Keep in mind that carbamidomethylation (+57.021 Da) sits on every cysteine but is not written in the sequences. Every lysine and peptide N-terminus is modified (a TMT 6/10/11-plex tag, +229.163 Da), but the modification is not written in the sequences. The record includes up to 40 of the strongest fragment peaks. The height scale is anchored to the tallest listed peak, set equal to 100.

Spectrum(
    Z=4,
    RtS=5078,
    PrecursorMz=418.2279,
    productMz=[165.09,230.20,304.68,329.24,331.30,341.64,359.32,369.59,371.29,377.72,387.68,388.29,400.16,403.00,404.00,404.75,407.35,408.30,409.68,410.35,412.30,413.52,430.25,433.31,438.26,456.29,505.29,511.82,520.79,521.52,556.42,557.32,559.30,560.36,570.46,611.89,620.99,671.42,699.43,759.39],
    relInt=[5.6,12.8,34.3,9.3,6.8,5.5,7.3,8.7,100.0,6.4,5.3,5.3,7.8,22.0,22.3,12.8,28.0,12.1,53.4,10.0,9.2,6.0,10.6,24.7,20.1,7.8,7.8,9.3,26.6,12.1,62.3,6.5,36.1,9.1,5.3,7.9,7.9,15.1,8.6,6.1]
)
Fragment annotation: no assignments
Interpretation: not identified

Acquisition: Species: Homo sapiens. Sample conditions: fraction: 2. The peptides come from proteins digested with trypsin. Peptides were fragmented with CID and the spectra were recorded on Orbitrap Fusion Lumos. Expect fragment mass errors of up to 0.5 m/z.